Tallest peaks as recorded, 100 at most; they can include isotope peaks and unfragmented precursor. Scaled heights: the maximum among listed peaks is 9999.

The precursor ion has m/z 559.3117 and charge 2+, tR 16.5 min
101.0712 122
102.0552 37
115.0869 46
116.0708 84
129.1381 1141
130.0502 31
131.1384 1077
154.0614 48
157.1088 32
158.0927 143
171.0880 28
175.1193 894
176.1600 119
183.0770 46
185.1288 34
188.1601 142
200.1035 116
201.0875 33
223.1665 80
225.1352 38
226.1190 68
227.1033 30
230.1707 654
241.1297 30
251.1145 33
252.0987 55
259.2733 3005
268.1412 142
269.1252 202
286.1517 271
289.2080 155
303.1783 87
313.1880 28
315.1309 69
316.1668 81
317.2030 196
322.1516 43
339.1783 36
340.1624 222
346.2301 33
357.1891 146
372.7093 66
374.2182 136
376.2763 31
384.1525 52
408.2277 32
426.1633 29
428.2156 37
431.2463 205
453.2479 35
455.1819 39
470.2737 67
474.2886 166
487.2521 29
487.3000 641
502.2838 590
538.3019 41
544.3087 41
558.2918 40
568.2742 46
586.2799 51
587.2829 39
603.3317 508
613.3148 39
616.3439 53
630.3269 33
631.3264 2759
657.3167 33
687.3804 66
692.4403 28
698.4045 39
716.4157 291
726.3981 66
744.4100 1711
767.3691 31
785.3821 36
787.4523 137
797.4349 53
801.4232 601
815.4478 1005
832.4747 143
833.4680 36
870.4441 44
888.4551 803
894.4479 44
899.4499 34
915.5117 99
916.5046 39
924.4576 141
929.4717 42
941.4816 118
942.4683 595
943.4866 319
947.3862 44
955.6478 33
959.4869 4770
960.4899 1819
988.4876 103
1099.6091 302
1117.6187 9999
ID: (+229.16)-SGGAELAQR
Probability correct: 99%
Intensity explained: 61%; Bond coverage: 7 of 8; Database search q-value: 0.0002; From protein: Vegetative protein 296 (sufC, P80866); Protein's organism: Bacillus subtilis; Order taken from the database: none
Labelled peaks: 1117.6187 precursor, 631.3264 b5, 744.4100 b6, 129.1381 tag reporter, 131.1384 tag reporter, 815.4478 b7, 175.1193 y1, 230.1707 tag ion, 487.3000 y4, 801.4232 y8, 502.2838 b4, 603.3317 a5, 716.4157 a6, 286.1517 y2-NH3, 431.2463 b3, 317.2030 b1, 474.2886 a4, 289.2080 a1, 357.1891 y3-NH3, 158.0927 y1-NH3, 787.4523 a7, 101.0712 Imm-Q, 303.1783 y2, 315.1309 GGAE internal, 470.2737 y4-NH3, 687.3804 y6, 726.3981 b6-H2O, 797.4349 b7-H2O, 616.3439 y5, 613.3148 b5-H2O, 102.0552 Imm-E, 346.2301 a2, 157.1088 y1-H2O, 313.1880 LAQ internal

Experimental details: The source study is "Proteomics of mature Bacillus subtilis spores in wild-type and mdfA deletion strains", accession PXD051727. This one is from Bacillus subtilis PY79. Conditions of this sample: strain: PY79; material: mature spores; extract: high pH reversed-phase peptide fraction; fraction: 2. Proteins were digested with trypsin. The data come from Orbitrap Fusion.